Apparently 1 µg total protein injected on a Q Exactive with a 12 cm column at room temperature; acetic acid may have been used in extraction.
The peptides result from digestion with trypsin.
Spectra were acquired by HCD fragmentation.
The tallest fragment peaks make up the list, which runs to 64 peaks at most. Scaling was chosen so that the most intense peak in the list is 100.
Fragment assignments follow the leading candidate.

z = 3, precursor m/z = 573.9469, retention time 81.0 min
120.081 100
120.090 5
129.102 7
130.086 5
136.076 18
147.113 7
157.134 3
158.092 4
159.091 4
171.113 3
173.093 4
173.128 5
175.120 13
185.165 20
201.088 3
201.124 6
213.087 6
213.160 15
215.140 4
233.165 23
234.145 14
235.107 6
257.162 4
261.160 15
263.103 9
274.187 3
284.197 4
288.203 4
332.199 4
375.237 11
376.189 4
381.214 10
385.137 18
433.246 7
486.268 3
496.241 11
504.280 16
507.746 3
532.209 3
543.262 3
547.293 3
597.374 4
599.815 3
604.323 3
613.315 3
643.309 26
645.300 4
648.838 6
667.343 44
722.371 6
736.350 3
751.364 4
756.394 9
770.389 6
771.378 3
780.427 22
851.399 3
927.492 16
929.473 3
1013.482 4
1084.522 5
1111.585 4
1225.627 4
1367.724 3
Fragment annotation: {"120.081": "imm. F", "129.102": "y1-H2O", "130.086": "y1-NH3", "147.113": "y1", "233.165": "a2", "234.145": "y2", "261.160": "b2", "332.199": "b3", "376.189": "internal DFL", "381.214": "y3", "385.137": "internal PDGD", "433.246": "b4", "496.241": "y4", "643.309": "y5", "756.394": "y6"}
Best hit: LFATPDGDFLFDFSK
Confidence: 0.99
Chemical formula: C83H114N16O24 | Measured neutral mass: 1718.819 Da | Order not shown by the fragments: L1-F2, P5-F9
Probable co-eluting peptide: VLAQGIHFSASNAAFLYETVR (4+, m/z 574.30): y1 175.120, b2 213.160, y2 274.187, b3 284.197, y3 375.237, y4 504.280, y5 667.343, y6 780.427, y7 927.492, b11 1111.585, b12 1225.627